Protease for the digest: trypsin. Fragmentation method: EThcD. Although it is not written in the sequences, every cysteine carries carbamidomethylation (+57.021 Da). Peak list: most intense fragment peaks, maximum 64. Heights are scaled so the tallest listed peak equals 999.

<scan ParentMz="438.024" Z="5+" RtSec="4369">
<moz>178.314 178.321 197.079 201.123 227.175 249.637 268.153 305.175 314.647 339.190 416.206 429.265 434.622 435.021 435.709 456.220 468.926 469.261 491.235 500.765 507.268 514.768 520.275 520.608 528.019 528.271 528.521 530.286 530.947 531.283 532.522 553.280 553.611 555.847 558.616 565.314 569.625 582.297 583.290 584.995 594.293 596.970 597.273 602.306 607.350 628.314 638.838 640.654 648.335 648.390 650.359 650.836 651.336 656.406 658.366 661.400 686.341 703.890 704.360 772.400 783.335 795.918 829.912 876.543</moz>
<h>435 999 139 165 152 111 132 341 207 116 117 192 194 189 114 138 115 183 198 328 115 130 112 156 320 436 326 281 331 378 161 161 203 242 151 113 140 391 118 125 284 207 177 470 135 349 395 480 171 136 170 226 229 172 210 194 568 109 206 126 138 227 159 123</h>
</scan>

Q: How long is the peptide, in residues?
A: Residues: 18.

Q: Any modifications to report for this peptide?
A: The answer is no.

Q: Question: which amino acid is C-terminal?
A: Lysine, symbol K.

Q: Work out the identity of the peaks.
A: {"249.637": "y4²⁺", "602.306": "y10²⁺", "520.275": "y13³⁺", "558.616": "y14³⁺", "268.153": "z2", "597.273": "z5", "783.335": "z7", "456.220": "z8²⁺", "594.293": "z10²⁺", "650.836": "z11²⁺", "553.280": "z14³⁺", "628.314": "z16³⁺", "416.206": "b3", "314.647": "b5²⁺", "435.709": "b7²⁺", "305.175": "c2", "530.286": "c4", "500.765": "c8²⁺", "582.297": "c9²⁺", "638.838": "c10²⁺", "468.926": "c11³⁺", "507.268": "c12³⁺", "795.918": "c13²⁺", "530.947": "c13³⁺", "640.654": "c16³⁺", "686.341": "c17³⁺", "434.622": "precursor-NH3⁵⁺", "469.261": "c11³⁺+i", "520.608": "y13³⁺+i", "531.283": "c13³⁺+i", "553.611": "z14³⁺+i", "651.336": "z11²⁺+i"}

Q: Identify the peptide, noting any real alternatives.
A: MRQPDIEIYLKDADVDHK (confidence 99%)

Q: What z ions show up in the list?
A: z2, z5, z7, z8, z10, z11, z14 and z16.

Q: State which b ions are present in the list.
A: b3, b5 and b7.